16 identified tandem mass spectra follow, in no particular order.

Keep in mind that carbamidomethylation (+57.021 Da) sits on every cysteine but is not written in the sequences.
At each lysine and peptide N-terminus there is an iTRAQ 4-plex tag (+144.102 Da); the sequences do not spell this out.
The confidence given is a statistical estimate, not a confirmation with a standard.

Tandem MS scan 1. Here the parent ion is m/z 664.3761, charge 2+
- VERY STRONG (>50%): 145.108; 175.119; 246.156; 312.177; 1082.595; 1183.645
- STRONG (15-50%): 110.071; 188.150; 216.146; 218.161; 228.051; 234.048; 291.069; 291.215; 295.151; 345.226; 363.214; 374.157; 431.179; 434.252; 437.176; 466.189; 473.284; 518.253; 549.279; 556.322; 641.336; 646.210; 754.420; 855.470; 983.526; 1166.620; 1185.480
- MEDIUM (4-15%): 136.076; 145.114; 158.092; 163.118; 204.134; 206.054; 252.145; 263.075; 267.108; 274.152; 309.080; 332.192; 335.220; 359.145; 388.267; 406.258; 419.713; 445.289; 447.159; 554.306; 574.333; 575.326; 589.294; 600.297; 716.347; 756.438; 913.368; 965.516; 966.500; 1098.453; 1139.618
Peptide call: TVQTLSLEHR
Estimated probability: 99%
Formula: C54[13C]3H98N17[15N]O18 | Precursor error: -0.1 ppm | Observed mass: 1326.738 Da
Fragment matches: {"175.12": "y1", "312.18": "y2", "145.11": "cleaved tag", "246.16": "b1", "1082.60": "y9", "983.53": "y8", "218.16": "a1", "855.47": "y7", "110.07": "imm(H)", "641.34": "y5", "473.28": "b3", "345.23": "b2", "754.42": "y6", "556.32": "b4-H2O", "295.15": "y2-NH3", "158.09": "y1-NH3", "756.44": "b6-H2O", "574.33": "b4", "966.50": "y8-NH3", "554.31": "y4", "267.11": "int EH", "445.29": "a3", "965.52": "y8-H2O"}

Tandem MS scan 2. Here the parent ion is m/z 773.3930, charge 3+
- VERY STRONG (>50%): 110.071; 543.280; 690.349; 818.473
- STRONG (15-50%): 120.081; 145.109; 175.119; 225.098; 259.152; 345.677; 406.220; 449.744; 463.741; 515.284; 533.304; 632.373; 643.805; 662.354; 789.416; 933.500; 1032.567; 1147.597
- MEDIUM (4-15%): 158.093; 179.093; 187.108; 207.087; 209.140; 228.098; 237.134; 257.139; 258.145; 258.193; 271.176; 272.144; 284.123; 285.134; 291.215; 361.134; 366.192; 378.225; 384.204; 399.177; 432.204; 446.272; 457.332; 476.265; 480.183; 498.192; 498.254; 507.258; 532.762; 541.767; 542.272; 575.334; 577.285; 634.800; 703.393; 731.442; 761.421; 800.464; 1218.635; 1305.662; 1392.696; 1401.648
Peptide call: NFHFVHSSADVDSVVSGTLR
Estimated probability: 99%
Formula: C99[13C]3H156N29[15N]O32 | Precursor error: -0.1 ppm | Observed mass: 2317.157 Da
Fragment matches: {"110.07": "imm(H)", "543.28": "b3", "818.47": "y8", "690.35": "b4", "789.42": "b5", "515.28": "a3", "632.37": "y6", "175.12": "y1", "933.50": "y9", "533.30": "y5", "662.35": "a4", "1032.57": "y10", "643.81": "b10++", "406.22": "b2", "259.15": "b1", "120.08": "imm(F)", "145.11": "cleaved tag", "463.74": "b6++", "225.10": "int HS", "345.68": "b4++", "1147.60": "y11", "731.44": "y7", "1392.70": "y14", "1305.66": "y13", "187.11": "int SV", "285.13": "int FH", "446.27": "y4", "272.14": "b3++", "1218.64": "y12", "498.25": "b7-H2O++", "432.20": "int FHF", "271.18": "y2-NH3", "384.20": "int HFV", "634.80": "b10-H2O++", "761.42": "a5", "158.09": "y1-NH3", "507.26": "b7++", "257.14": "int FH-CO", "237.13": "int VH", "209.14": "int VH-CO", "378.23": "a2", "207.09": "int HS-H2O", "577.29": "b9-H2O++", "361.13": "int SSAD", "541.77": "b8-H2O++", "800.46": "y8-H2O"}

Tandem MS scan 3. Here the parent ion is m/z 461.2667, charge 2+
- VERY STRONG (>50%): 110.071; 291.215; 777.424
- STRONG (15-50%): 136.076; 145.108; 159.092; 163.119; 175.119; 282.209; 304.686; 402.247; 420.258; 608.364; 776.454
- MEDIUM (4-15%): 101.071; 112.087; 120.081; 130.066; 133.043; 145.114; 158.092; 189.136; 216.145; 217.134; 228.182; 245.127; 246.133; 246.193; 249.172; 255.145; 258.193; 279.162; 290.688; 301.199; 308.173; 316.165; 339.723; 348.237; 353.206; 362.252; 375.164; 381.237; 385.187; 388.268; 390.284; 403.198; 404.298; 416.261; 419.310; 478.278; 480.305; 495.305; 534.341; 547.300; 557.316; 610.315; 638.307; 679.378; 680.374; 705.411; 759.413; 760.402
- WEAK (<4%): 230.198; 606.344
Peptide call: FVDGALR
Estimated probability: 90%
Formula: C39[13C]3H68N11[15N]O11 | Precursor error: -1.4 ppm | Observed mass: 920.519 Da
Fragment matches: {"145.11": "cleaved tag", "175.12": "y1", "120.08": "imm(F)", "158.09": "y1-NH3", "478.28": "a3", "416.26": "y4", "112.09": "imm(R-NH3)"}

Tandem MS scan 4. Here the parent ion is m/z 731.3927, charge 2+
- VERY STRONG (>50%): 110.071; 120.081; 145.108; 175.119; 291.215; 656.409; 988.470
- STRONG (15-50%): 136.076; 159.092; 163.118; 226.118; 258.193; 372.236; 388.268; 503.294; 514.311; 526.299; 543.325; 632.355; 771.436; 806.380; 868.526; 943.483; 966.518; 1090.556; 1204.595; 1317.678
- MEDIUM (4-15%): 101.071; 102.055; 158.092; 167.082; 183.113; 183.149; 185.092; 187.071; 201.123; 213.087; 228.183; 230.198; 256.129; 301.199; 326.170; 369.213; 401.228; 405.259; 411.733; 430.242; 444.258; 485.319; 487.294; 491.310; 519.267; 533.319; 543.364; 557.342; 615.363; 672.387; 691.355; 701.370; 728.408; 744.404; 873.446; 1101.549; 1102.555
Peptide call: LNFGDDIPSALR
Estimated probability: 99%
Formula: C62[13C]3H104N17[15N]O20 | Precursor error: -2.5 ppm | Observed mass: 1460.771 Da
Fragment matches: {"656.41": "y6", "145.11": "cleaved tag", "175.12": "y1", "120.08": "imm(F)", "543.33": "y5", "806.38": "b6", "1204.60": "y11", "258.19": "b1", "771.44": "y7", "943.48": "y9", "526.30": "y5-NH3", "1090.56": "y10", "372.24": "b2", "230.20": "a1", "491.31": "a3", "256.13": "int PSA", "369.21": "int IPSA", "158.09": "y1-NH3", "326.17": "int DIP", "691.36": "b5"}

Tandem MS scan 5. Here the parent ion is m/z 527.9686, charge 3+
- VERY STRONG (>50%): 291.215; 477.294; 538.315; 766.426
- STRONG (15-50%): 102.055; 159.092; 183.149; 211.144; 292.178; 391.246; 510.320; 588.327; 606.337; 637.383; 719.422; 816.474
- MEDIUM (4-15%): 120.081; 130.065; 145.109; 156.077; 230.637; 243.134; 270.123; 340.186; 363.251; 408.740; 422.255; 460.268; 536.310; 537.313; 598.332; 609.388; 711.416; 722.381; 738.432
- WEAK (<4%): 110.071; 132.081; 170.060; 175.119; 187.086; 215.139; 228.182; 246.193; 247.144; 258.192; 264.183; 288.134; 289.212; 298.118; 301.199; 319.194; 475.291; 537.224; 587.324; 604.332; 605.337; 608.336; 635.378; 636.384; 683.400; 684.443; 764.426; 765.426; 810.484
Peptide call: FVFVEPLEWK
Estimated probability: 99%
Formula: C74[13C]6H116N14[15N]2O17 | Precursor error: -0.4 ppm | Observed mass: 1580.884 Da
Fragment matches: {"538.32": "b3", "477.29": "y2", "291.22": "y1", "766.43": "b5", "606.34": "y3", "637.38": "b4", "391.25": "b2", "588.33": "y3-H2O", "183.15": "int PL-CO", "510.32": "a3", "292.18": "b1", "719.42": "y4", "816.47": "y5", "102.06": "imm(E)", "211.14": "int PL", "159.09": "imm(W)", "145.11": "cleaved tag", "609.39": "a4", "120.08": "imm(F)", "340.19": "int EPL", "460.27": "y2-NH3", "230.64": "y2-NH3++", "408.74": "y5++", "738.43": "a5", "363.25": "a2", "243.13": "int LE", "264.18": "a1", "587.32": "y8-H2O++", "215.14": "int LE-CO", "247.14": "int VF"}

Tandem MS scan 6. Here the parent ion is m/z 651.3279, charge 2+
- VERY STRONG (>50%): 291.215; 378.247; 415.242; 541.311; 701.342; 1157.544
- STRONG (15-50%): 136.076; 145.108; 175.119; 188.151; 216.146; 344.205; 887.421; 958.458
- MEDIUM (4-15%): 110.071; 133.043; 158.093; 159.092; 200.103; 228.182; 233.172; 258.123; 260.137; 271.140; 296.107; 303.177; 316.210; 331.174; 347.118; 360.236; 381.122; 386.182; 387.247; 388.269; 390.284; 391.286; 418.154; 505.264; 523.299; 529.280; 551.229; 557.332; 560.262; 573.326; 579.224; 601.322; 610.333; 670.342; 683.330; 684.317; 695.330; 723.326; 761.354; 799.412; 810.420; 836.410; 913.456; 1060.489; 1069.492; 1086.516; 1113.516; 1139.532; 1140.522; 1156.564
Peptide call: AQAWCYSK
Estimated probability: 99%
Formula: C53[13C]6H88N14[15N]2O15S | Precursor error: -5.0 ppm | Observed mass: 1300.641 Da
Fragment matches: {"378.25": "y2", "291.22": "y1", "701.34": "y4", "415.24": "b3", "541.31": "y3", "344.21": "b2", "145.11": "cleaved tag", "887.42": "y5", "216.15": "b1", "958.46": "y6", "188.15": "a1", "136.08": "imm(Y)", "573.33": "a4", "387.25": "a3", "159.09": "imm(W)", "316.21": "a2", "1069.49": "y7-NH3", "601.32": "b4", "1086.52": "y7", "200.10": "int QA", "133.04": "imm(C(cam))", "761.35": "b5", "360.24": "y2-H2O", "418.15": "int AWC", "386.18": "int QAW", "347.12": "int WC", "684.32": "y4-NH3", "258.12": "int AW", "523.30": "y3-H2O", "683.33": "y4-H2O"}

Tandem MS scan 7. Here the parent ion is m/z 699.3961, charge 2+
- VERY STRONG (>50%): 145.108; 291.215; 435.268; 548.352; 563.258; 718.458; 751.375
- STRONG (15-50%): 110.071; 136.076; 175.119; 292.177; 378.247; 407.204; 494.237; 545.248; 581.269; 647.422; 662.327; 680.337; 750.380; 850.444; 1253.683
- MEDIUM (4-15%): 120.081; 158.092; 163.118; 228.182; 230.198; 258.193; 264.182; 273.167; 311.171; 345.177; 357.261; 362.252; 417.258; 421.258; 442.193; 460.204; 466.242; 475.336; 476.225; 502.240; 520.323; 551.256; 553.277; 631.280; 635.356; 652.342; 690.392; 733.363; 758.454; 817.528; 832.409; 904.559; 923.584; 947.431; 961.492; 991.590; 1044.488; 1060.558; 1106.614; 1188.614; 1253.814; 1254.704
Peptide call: FDSSVAVLGSK
Estimated probability: 99%
Formula: C57[13C]6H104N14[15N]2O19 | Precursor error: -2.1 ppm | Observed mass: 1396.778 Da
Fragment matches: {"435.27": "y3", "548.35": "y4", "291.22": "y1", "751.38": "b6", "145.11": "cleaved tag", "563.26": "b4-H2O", "718.46": "y6", "407.20": "b2", "581.27": "b4", "378.25": "y2", "662.33": "b5-H2O", "647.42": "y5", "680.34": "b5", "494.24": "b3", "292.18": "b1", "850.44": "b7", "1106.61": "y10", "991.59": "y9", "817.53": "y7", "120.08": "imm(F)", "553.28": "a4", "904.56": "y8", "264.18": "a1", "476.23": "b3-H2O", "652.34": "a5", "466.24": "a3", "690.39": "p-H2O++", "417.26": "y3-H2O", "345.18": "int SSVA", "733.36": "b6-H2O"}

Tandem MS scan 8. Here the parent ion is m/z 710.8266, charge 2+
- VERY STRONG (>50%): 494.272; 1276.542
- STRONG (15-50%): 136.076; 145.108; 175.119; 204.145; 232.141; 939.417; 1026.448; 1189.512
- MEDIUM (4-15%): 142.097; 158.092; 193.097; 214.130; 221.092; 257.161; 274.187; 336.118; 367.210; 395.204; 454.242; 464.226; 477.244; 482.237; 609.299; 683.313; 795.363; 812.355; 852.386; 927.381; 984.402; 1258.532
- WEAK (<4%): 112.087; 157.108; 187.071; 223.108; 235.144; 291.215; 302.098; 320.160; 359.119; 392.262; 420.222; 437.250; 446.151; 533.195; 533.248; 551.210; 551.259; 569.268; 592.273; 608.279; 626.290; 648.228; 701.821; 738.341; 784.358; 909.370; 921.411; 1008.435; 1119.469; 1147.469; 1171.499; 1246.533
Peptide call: SYSSGGEDGYVR
Estimated probability: 99%
Formula: C57[13C]3H89N16[15N]O23 | Precursor error: -0.1 ppm | Observed mass: 1419.639 Da
Fragment matches: {"494.27": "y4", "175.12": "y1", "232.14": "b1", "1026.45": "y10", "939.42": "y9", "1189.51": "y11", "136.08": "imm(Y)", "145.11": "cleaved tag", "204.15": "a1", "852.39": "y8", "257.16": "y2-NH3", "464.23": "b3-H2O", "609.30": "y5", "984.40": "b9", "367.21": "a2", "927.38": "b8", "395.20": "b2", "158.09": "y1-NH3", "482.24": "b3", "274.19": "y2", "795.36": "y7", "221.09": "int GY", "477.24": "y4-NH3", "683.31": "b6", "812.36": "b7", "454.24": "a3", "193.10": "int GY-CO", "336.12": "int DGY", "1008.44": "y10-H2O", "359.12": "int GGED", "551.26": "b4-H2O", "592.27": "y5-NH3", "569.27": "b4", "626.29": "b5", "320.16": "int GYV", "420.22": "y3-NH3", "1119.47": "a10", "187.07": "int GE", "1246.53": "b11", "608.28": "b5-H2O", "302.10": "int GED", "784.36": "a7", "1147.47": "b10", "921.41": "y9-H2O", "1171.50": "y11-H2O", "909.37": "b8-H2O", "112.09": "imm(R-NH3)", "437.25": "y3", "738.34": "y6", "701.82": "p-H2O++", "157.11": "y1-H2O"}

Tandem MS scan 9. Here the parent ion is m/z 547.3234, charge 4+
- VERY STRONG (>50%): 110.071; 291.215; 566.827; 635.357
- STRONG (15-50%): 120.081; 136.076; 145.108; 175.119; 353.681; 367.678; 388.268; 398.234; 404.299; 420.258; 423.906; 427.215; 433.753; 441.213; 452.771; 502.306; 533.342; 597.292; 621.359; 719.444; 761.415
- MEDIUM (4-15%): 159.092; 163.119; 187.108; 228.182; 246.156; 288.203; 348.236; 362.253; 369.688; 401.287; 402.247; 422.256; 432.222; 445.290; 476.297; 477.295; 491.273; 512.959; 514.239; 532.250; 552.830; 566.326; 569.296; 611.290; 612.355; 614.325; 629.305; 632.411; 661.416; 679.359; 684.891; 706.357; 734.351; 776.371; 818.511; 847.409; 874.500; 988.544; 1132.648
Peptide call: TGETVKVEHVVSVLEK
Estimated probability: 99%
Formula: C89[13C]9H168N23[15N]3O29 | Precursor error: -1.8 ppm | Observed mass: 2185.264 Da
Fragment matches: {"291.22": "y1", "110.07": "imm(H)", "566.83": "b8++", "635.36": "b9++", "533.34": "y3", "423.91": "b9+++", "420.26": "y2", "719.44": "y5", "145.11": "cleaved tag", "452.77": "b6++", "502.31": "b7++", "402.25": "y2-H2O", "246.16": "b1", "818.51": "y6", "632.41": "y4", "684.89": "b10++", "1132.65": "b8", "187.11": "int VS", "432.22": "b3", "614.33": "b5-H2O"}

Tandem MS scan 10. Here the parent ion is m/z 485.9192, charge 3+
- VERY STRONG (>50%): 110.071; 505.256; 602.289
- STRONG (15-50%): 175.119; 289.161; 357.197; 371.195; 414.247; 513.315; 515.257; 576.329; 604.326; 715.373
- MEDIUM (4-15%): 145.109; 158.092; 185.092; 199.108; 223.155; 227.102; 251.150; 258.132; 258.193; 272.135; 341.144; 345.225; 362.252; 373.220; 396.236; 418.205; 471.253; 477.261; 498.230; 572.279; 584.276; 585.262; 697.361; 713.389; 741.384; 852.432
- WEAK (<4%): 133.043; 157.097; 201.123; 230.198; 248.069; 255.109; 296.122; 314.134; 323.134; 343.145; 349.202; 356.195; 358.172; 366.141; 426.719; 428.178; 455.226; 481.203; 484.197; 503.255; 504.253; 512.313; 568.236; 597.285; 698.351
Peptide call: LSCVHISPENR
Estimated probability: 99%
Formula: C58[13C]3H102N19[15N]O19S | Precursor error: -4.4 ppm | Observed mass: 1454.736 Da
Fragment matches: {"110.07": "imm(H)", "602.29": "y5", "505.26": "b3", "715.37": "y6", "604.33": "b4", "515.26": "y4", "289.16": "y2", "371.20": "b5++", "576.33": "a4", "175.12": "y1", "477.26": "a3", "498.23": "y4-NH3", "272.14": "y2-NH3", "852.43": "y7", "258.19": "b1", "223.16": "int HI-CO", "145.11": "cleaved tag", "585.26": "y5-NH3", "741.38": "b5", "227.10": "int PE", "345.23": "b2", "713.39": "a5", "471.25": "b7++", "158.09": "y1-NH3", "341.14": "int PEN", "697.36": "y6-H2O", "584.28": "y5-H2O", "251.15": "int HI", "199.11": "int PE-CO", "418.21": "y3", "258.13": "y4++", "185.09": "int SP", "157.10": "int SP-CO", "230.20": "a1", "314.13": "int SPE", "248.07": "int SC", "698.35": "y6-NH3", "428.18": "int SPEN", "133.04": "imm(C(cam))", "296.12": "int SPE-H2O", "426.72": "y7++", "484.20": "int SCVH", "201.12": "int IS", "323.13": "int PEN-H2O"}

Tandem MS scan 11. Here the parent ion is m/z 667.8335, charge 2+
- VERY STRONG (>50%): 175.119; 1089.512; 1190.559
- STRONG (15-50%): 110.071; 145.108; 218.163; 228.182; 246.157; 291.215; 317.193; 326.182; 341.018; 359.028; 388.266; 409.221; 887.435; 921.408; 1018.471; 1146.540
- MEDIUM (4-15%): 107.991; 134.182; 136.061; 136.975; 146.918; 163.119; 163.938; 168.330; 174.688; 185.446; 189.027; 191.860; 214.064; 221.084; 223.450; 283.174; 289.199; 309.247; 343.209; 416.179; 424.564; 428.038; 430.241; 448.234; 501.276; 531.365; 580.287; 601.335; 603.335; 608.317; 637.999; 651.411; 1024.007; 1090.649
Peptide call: TAMGSNQASPAR
Estimated probability: 99%
Formula: C50[13C]3H91N18[15N]O19S | Precursor error: -0.4 ppm | Observed mass: 1333.652 Da
Fragment matches: {"175.12": "y1", "1089.51": "b10", "887.44": "y9", "145.11": "cleaved tag", "246.16": "b1", "326.18": "y3-NH3", "1018.47": "y10", "317.19": "b2", "218.16": "a1", "501.28": "y5", "343.21": "y3", "448.23": "b3", "430.24": "y4", "289.20": "a2"}

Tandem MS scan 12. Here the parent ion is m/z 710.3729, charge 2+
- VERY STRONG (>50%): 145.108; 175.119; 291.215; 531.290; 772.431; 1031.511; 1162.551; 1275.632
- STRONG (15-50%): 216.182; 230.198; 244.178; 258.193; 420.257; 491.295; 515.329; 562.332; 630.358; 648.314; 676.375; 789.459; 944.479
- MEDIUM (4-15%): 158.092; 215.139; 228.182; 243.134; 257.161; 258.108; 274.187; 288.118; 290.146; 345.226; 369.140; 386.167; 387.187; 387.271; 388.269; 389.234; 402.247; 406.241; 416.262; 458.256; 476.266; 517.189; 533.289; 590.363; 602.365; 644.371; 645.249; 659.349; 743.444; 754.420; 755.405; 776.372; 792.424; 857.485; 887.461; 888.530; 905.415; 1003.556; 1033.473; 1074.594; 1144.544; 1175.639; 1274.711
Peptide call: LMSGDQEQLVR
Estimated probability: 99%
Formula: C56[13C]3H102N17[15N]O20S | Precursor error: +0.2 ppm | Observed mass: 1418.731 Da
Fragment matches: {"145.11": "cleaved tag", "1162.55": "y10", "772.43": "y6", "1031.51": "y9", "175.12": "y1", "258.19": "b1", "944.48": "y8", "648.31": "b5", "515.33": "y4", "230.20": "a1", "905.42": "b7", "776.37": "b6", "1033.47": "b8", "755.41": "y6-NH3", "257.16": "y2-NH3", "458.26": "b3-H2O", "389.23": "b2", "158.09": "y1-NH3", "387.27": "y3", "274.19": "y2", "258.11": "int QE", "533.29": "b4", "644.37": "y5", "887.46": "y7", "386.17": "int QEQ", "754.42": "y6-H2O", "476.27": "b3", "1144.54": "y10-H2O"}

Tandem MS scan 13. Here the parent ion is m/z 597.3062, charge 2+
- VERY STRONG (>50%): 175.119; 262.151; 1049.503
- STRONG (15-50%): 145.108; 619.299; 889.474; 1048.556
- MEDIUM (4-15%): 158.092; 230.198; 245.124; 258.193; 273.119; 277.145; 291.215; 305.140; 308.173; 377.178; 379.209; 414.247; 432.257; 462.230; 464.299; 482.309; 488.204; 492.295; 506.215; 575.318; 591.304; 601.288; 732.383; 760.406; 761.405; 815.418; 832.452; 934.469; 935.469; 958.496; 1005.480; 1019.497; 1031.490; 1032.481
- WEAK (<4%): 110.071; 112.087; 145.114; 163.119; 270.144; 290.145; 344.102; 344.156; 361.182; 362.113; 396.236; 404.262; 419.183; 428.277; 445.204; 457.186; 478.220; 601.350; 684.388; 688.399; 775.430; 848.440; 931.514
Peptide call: CGGSLLTADR
Estimated probability: 99%
Formula: C45[13C]3H84N15[15N]O17S | Precursor error: -1.1 ppm | Observed mass: 1192.598 Da
Fragment matches: {"175.12": "y1", "889.47": "y9", "145.11": "cleaved tag", "619.30": "b5", "277.15": "a1", "506.22": "b4", "732.38": "b6", "305.14": "b1", "158.09": "y1-NH3", "601.29": "b5-H2O", "462.23": "y4", "273.12": "y2-NH3", "591.30": "a5", "488.20": "b4-H2O", "832.45": "y8", "575.32": "y5", "1019.50": "b9", "815.42": "b7-H2O", "445.20": "y4-NH3", "419.18": "b3", "688.40": "y6", "112.09": "imm(R-NH3)", "775.43": "y7", "361.18": "y3", "290.15": "y2", "478.22": "a4"}

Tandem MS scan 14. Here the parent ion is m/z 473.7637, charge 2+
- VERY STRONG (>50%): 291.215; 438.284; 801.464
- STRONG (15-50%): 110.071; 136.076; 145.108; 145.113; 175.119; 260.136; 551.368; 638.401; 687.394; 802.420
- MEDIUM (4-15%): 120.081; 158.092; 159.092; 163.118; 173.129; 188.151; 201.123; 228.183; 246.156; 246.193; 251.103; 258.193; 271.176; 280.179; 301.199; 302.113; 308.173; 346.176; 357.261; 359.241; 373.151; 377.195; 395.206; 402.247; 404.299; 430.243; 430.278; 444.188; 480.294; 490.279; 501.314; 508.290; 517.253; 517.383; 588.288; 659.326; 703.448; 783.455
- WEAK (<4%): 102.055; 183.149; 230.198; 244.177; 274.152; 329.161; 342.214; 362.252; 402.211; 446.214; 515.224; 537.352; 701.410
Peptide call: DWAAAIR
Estimated probability: 99%
Formula: C40[13C]3H67N12[15N]O11 | Precursor error: -2.7 ppm | Observed mass: 945.513 Da
Fragment matches: {"145.11": "cleaved tag", "175.12": "y1", "687.39": "y6", "260.14": "b1", "588.29": "b4", "501.31": "y5", "517.25": "b3", "158.09": "y1-NH3", "271.18": "y2-NH3", "159.09": "imm(W)", "659.33": "b5", "430.28": "y4", "359.24": "y3", "446.21": "b2", "342.21": "y3-NH3"}

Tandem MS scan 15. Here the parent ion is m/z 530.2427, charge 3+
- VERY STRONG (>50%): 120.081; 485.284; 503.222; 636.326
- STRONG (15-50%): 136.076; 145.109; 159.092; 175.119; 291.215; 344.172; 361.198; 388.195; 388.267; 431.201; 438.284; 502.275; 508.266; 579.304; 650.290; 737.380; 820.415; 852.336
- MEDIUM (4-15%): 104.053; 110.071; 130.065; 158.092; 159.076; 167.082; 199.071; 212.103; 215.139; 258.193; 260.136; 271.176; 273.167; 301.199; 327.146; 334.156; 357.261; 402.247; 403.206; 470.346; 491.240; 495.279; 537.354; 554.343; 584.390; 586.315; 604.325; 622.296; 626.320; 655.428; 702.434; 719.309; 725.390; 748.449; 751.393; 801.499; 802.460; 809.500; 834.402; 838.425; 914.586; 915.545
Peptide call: QDDFSDTGAFWR
Estimated probability: 99%
Formula: C68[13C]3H97N18[15N]O23 | Precursor error: -0.8 ppm | Observed mass: 1587.706 Da
Fragment matches: {"503.22": "b3", "120.08": "imm(F)", "636.33": "y5", "175.12": "y1", "159.09": "imm(W)", "508.27": "y3", "650.29": "b4", "145.11": "cleaved tag", "361.20": "y2", "579.30": "y4", "737.38": "y6", "388.20": "b2", "344.17": "y2-NH3", "719.31": "b5-H2O", "158.09": "y1-NH3", "273.17": "b1", "622.30": "a4", "491.24": "y3-NH3", "159.08": "int TG", "334.16": "int FW"}

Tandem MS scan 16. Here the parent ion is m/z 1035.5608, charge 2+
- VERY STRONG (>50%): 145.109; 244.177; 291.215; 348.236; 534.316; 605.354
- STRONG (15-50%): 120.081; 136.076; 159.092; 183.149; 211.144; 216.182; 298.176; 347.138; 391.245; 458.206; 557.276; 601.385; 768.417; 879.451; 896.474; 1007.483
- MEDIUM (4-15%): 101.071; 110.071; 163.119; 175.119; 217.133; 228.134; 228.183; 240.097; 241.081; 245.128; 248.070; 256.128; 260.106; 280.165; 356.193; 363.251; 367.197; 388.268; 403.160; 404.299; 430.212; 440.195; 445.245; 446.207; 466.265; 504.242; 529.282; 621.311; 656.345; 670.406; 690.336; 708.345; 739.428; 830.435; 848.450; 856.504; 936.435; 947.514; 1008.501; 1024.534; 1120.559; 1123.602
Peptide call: VFPLSCVVQQYAWGK
Estimated probability: 99%
Formula: C92[13C]6H148N22[15N]2O23S | Precursor error: +2.8 ppm | Observed mass: 2069.107 Da
Fragment matches: {"348.24": "y2", "145.11": "cleaved tag", "534.32": "y3", "291.22": "y1", "244.18": "b1", "605.35": "y4", "768.42": "y5", "391.25": "b2", "216.18": "a1", "183.15": "int PL-CO", "458.21": "int PLSC", "557.28": "int PLSCV", "136.08": "imm(Y)", "159.09": "imm(W)", "601.39": "b4", "120.08": "imm(F)", "211.14": "int PL", "347.14": "int SCV", "298.18": "int PLS", "879.45": "y6-NH3", "896.47": "y6", "1123.60": "y8", "656.35": "int PLSCVV", "947.51": "b7", "260.11": "int CV", "1024.53": "y7", "248.07": "int SC", "363.25": "a2", "217.13": "int FP-CO", "228.13": "int VQ", "670.41": "b5-H2O", "245.13": "int FP", "356.19": "int VQQ", "848.45": "b6", "830.44": "b6-H2O", "280.17": "int PLS-H2O", "101.07": "imm(Q)", "446.21": "int SCVV", "445.25": "int FPLS"}

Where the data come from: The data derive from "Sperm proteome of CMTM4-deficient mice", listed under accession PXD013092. Taxon: Mus musculus. Recorded for this sample: material: sperm; itraq mix: Cmtm4 knockout and wild type. Proteins were proteolysed with trypsin. The instrument used was Q Exactive.